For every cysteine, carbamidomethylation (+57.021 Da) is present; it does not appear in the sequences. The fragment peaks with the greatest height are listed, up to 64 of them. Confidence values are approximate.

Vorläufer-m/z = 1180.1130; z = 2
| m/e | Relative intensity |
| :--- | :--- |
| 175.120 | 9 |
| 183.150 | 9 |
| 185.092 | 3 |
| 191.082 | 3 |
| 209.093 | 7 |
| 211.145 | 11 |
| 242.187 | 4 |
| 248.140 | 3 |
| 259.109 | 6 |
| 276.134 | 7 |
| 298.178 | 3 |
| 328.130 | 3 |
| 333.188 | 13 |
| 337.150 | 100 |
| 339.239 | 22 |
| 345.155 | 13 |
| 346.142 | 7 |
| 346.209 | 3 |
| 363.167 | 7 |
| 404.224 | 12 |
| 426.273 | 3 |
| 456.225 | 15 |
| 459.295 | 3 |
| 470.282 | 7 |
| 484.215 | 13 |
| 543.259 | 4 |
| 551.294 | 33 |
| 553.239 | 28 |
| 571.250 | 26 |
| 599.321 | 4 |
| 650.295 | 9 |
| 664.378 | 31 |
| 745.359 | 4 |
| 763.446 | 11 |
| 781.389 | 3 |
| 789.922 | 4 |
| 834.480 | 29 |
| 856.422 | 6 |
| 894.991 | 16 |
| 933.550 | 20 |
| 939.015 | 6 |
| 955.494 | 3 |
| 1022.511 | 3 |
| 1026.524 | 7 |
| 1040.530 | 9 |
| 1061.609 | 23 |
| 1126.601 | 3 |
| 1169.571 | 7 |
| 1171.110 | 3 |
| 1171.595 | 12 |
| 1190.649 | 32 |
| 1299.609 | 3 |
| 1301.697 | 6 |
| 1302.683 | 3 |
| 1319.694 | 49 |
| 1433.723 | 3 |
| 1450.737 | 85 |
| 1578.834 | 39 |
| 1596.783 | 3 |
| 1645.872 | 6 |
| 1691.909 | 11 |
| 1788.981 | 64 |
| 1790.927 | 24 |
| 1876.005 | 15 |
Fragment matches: y1 +R at 175.120; y3 +GT at 333.188; y4 +A at 404.224; y5 +F at 551.294; y6 +I at 664.378; y7 +V at 763.446; y8 +A at 834.480; y9 +V at 933.550; y10 +Q at 1061.609; y11 +E at 1190.649; y12 +E at 1319.694; y13 +M at 1450.737; y14 +K at 1578.834; y14²⁺ at 789.922; y15 +L at 1691.909; y16 +P at 1788.981; y16²⁺ at 894.991; y17 +S at 1876.005; b2 +(pyro)-QP at 209.093; b3 +Q at 337.150; b4 +F at 484.215; b5 +S at 571.250; b7 +PL at 781.389; b9 +KM at 1040.530; b10 +E at 1169.571; b14 at 1596.783; y12-H2O at 1301.697; y12-NH3 at 1302.683; y13-NH3 at 1433.723; b2-H2O at 191.082; b5-H2O at 553.239; b6-H2O at 650.295; b9-H2O at 1022.511; b16-H2O at 1790.927; a4 at 456.225; a5 at 543.259; p-H2O²⁺ at 1171.110; p-NH3²⁺ at 1171.595; internal PL-CO at 183.150; internal SP at 185.092; internal PL at 211.145; internal LK at 242.187; internal QF-CO at 248.140; internal QF at 276.134; internal SPL at 298.178; internal PLK at 339.239; internal QFS-H2O at 345.155; internal QFS at 363.167; internal SPLK at 426.273; internal PLKM at 470.282; internal PLKME at 599.321
Best hit: (pyro)-QPQFSPLKMEEQVAVIFAGTR - confident, 99%
Molecular formula: C107H167N27O31S; Monoisotopic mass: 2358.2042 Da; Matched intensity: 94%; Order taken from the database: Q1-P2, G19-T20

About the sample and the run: Organism of origin: Hyphomicrobium sp. MC8b. Experimental condition: strain: MC8b; material: cells; medium: mineral minimal medium; time: exponential phase; genome: PRJEB40967. Enzyme used for proteolysis: trypsin. The data come from Q Exactive HF.